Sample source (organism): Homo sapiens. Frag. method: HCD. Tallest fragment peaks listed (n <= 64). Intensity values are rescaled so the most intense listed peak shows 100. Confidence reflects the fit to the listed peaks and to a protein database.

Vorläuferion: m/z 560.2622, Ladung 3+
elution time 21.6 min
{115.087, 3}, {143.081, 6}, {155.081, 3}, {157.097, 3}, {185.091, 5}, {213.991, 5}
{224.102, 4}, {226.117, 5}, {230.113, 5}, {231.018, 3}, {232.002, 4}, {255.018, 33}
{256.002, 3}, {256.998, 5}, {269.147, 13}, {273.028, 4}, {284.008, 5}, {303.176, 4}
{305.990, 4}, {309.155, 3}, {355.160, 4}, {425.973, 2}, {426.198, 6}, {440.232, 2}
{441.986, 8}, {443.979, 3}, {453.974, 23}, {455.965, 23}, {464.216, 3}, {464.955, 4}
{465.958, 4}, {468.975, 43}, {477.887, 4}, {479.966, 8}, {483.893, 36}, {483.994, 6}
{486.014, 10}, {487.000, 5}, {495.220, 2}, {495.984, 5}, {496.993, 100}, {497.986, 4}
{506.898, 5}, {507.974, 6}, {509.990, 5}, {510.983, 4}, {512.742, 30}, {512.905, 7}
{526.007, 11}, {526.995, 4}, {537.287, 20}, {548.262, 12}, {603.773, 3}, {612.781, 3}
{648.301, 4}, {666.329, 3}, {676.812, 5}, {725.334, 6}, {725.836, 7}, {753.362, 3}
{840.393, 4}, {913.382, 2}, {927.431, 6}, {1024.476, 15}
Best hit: AASPGAEAPSSSEPHGAR [99%]
Mods: none
Chemical formula: C68H107N23O27
Intensity explained: 37%
Cleavages seen: 14 of 17
Protein: Death domain-associated protein 6 (DAXX, Q9UER7)
Location: 31-48
Organism: Homo sapiens
Measured neutral mass: 1677.765 Da
Residues whose order the peaks leave open: G16-R18
Annotated peaks: 303.176 [y3] | 440.232 [y4] | 537.287 [y5] | 269.147 [y5++] | 666.329 [y6] | 753.362 [y7] | 840.393 [y8] | 927.431 [y9] | 464.216 [y9++] | 1024.476 [y10] | 512.742 [y10++] | 548.262 [y11++] | 612.781 [y12++] | 648.301 [y13++] | 676.812 [y14++] | 725.334 [y15++] | 483.893 [y15+++] | 512.905 [y16+++] | 143.081 [b2] | 230.113 [b3] | 603.773 [y12-H2O++] | 309.155 [b4-H2O] | 115.087 [a2] | 226.117 [internal PGA] | 355.160 [internal PGAE] | 426.198 [internal PGAEA] | 725.836 [y15++ isotope]